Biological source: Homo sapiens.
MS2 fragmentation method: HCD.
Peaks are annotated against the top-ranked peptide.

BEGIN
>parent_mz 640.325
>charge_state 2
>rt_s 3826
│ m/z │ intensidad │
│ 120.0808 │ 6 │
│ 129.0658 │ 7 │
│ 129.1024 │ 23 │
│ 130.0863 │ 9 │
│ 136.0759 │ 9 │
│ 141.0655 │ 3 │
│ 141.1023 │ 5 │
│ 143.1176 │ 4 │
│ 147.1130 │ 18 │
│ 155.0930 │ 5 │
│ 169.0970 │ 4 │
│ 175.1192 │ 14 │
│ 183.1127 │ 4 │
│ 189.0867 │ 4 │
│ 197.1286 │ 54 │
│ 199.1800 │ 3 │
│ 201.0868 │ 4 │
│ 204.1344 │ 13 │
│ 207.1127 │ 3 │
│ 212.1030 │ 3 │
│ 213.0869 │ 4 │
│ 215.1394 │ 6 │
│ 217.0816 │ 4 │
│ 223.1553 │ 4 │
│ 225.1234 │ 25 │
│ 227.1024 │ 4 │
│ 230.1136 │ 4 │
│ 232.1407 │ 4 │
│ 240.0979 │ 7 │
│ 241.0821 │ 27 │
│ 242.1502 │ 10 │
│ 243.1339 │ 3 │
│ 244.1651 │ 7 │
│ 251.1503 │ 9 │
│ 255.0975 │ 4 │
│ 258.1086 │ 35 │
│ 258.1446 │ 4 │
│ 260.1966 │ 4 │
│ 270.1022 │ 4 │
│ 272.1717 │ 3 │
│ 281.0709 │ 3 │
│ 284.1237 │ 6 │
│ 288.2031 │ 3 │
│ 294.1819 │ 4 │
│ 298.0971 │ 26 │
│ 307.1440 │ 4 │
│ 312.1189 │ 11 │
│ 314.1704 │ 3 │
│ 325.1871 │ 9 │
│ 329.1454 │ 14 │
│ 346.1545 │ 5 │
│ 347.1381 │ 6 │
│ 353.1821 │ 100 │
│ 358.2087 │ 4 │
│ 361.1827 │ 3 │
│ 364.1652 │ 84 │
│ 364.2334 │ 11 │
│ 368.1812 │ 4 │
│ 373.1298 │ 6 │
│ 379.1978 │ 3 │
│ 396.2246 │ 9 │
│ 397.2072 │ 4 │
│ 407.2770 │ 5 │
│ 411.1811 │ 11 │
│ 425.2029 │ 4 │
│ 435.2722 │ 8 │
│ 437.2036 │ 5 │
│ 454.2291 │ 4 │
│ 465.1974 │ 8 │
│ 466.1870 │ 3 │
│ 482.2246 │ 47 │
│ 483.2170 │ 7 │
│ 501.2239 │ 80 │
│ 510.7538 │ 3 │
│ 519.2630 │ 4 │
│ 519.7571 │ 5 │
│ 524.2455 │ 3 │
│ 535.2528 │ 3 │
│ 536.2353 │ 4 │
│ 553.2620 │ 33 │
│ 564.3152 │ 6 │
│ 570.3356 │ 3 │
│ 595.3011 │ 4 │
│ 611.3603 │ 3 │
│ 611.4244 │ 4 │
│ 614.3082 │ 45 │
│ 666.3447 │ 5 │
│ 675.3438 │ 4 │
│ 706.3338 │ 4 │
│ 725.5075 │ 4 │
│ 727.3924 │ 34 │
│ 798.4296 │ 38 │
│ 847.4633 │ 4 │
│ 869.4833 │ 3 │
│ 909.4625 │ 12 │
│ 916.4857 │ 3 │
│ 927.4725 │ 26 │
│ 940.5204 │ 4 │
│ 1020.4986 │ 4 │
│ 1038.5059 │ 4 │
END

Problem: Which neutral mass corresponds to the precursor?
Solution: Applying (m/z − 1.00728) × 2 yields 1278.635 Da.

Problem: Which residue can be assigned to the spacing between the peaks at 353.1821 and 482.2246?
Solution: The gap is 129.0425, which matches glutamate (E), residue mass 129.0426.

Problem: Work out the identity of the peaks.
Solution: 147.1130 -> y1 +K, 204.1344 -> y2 +G, 364.1652 -> y3 +C(cam), 501.2239 -> y4 +H, 614.3082 -> y5 +L, 727.3924 -> y6 +L, 798.4296 -> y7 +A, 927.4725 -> y8 +E, 225.1234 -> b2 +(pyro)-QL, 353.1821 -> b3 +Q, 482.2246 -> b4 +E, 553.2620 -> b5 +A, 666.3447 -> b6 +L, 916.4857 -> b8 +LH, 129.1024 -> y1-18, 130.0863 -> y1-17, 346.1545 -> y3-18, 347.1381 -> y3-17, 483.2170 -> y4-18, 909.4625 -> y8-18, 1038.5059 -> y9-17, 519.2630 -> y9-18^2+, 519.7571 -> y9-17^2+, 207.1127 -> b2-18, 465.1974 -> b4-17, 535.2528 -> b5-18, 536.2353 -> b5-17, 197.1286 -> a2, 325.1871 -> a3, 454.2291 -> a4, 201.0868 -> int(EA), 223.1553 -> int(LH-28), 230.1136 -> int(QE-28), 240.0979 -> int(QE-18), 242.1502 -> int(LQ), 251.1503 -> int(LH), 258.1086 -> int(QE), 270.1022 -> int(HC(cam)-28), 298.0971 -> int(HC(cam)), 314.1704 -> int(EAL), 329.1454 -> int(QEA), 364.2334 -> int(LLH), 411.1811 -> int(LHC(cam)), 435.2722 -> int(ALLH)

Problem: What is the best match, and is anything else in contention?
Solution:
#1 (pyro)-QLQEALLHC(cam)GK (99%)